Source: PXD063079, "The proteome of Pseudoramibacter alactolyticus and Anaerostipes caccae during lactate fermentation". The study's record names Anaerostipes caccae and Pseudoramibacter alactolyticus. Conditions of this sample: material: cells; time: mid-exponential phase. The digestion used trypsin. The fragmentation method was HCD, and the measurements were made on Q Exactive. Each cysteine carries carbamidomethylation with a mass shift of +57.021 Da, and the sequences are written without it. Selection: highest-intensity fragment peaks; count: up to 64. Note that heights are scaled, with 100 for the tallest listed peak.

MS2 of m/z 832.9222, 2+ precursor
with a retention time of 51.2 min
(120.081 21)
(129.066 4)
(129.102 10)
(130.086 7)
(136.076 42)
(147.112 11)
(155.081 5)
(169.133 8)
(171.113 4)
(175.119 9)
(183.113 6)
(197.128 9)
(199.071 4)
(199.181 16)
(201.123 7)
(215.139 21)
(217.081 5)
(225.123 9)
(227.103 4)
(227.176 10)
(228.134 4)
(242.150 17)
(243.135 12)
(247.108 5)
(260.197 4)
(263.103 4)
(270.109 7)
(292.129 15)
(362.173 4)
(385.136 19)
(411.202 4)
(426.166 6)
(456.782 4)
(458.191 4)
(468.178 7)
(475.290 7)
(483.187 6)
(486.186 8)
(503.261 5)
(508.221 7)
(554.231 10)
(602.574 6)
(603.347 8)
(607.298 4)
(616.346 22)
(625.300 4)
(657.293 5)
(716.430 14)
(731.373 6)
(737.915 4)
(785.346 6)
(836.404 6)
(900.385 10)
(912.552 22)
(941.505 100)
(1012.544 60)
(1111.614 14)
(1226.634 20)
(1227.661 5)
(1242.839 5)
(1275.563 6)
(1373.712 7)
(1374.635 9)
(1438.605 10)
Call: AGYFDVAPLDLGEAAR (0.99)
Theoretical neutral mass: 1663.8206 Da
Precursor mass error: +5.6 ppm
Organism: Anaerostipes caccae
Residues the ladder does not order: A1-G2, P8-L9, G12-A15
Annotation: F immonium = 120.081 | b2+ = 129.066 | Y immonium = 136.076 | int. VA = 171.113 | y1+ = 175.119 | int. FD = 263.103 | b3+ = 292.129 | int. FDV = 362.173 | int. YFD = 426.166 | int. GYFD = 483.187 | y5+ = 503.261 | b5+ = 554.231 | y6+ = 616.346 | y7+ = 731.373 | y9+ = 941.505 | y10+ = 1012.544 | y11+ = 1111.614 | y12+ = 1226.634 | y13+ = 1373.712